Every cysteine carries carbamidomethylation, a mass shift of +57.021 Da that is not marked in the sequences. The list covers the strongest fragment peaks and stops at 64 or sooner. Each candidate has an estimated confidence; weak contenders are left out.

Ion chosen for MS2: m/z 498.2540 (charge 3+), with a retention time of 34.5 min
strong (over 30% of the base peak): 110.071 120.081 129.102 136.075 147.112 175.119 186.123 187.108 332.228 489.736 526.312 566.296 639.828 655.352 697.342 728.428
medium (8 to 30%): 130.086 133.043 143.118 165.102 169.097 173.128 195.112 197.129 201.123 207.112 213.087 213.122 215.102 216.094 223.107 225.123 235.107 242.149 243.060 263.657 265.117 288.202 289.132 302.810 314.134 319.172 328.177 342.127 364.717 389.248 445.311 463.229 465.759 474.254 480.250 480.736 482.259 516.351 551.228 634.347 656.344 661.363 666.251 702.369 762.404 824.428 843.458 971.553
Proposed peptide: VDFCKDPDAIGKK
Reliability: 99%
PTMs: only the fixed ones
Elemental formula: C65H105N17O21S
Calculated mass: 1491.7392 Da
Intensity explained: 44%
Backbone bonds with an ion: 10 of 12
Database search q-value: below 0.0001
Protein match: Caspase-6 (Casp6, O08738)
Observed mass: 1491.740 Da
Residues the ladder does not order: P7-D8, G11-K12
Explained peaks: imm(F) at 120.08; y1-H2O at 129.10; y1-NH3 at 130.09; imm(C(cam)) at 133.04; y1 at 147.11; a2 at 187.11; b2 at 215.10; int(AIG) at 242.15; y3 at 332.23; y7(2+) at 364.72; y4 at 445.31; y5 at 516.35; int(DFCK) at 551.23; y10(2+) at 566.30; y11(2+) at 639.83; y12(2+) at 697.34; y7 at 728.43; y8 at 843.46; y9 at 971.55

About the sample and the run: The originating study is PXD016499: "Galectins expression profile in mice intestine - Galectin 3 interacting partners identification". The biological source of the sample is Mus musculus. The protein sample was treated with trypsin for digestion. Dissociation method: HCD.